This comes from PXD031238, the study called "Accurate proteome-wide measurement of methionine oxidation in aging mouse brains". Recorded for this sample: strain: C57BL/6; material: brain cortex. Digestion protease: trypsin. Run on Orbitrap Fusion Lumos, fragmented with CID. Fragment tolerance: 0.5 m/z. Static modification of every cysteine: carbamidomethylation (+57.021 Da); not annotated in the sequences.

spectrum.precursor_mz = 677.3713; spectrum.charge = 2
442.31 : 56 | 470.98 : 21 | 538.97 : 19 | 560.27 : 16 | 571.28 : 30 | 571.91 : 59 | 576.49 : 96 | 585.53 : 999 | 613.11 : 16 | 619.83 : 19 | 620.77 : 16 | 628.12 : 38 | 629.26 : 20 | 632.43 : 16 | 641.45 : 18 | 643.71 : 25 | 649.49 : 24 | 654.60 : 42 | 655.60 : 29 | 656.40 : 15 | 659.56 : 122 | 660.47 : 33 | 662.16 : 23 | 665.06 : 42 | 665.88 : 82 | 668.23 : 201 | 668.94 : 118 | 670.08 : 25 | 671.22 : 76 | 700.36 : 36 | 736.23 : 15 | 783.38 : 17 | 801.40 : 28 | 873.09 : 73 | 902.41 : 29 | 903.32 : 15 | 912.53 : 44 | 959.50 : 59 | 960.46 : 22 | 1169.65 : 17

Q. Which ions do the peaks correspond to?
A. 442.31 (y4), 571.28 (y5), 576.49 (y11-H2O++), 585.53 (y11++), 668.23 (prec-H2O++), 700.36 (y6), 801.40 (y7), 902.41 (y8), 903.32 (y8 isotope), 912.53 (b9), 959.50 (y9), 960.46 (y9 isotope)

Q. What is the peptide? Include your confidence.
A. LAPLGTTEEPLGR, 99%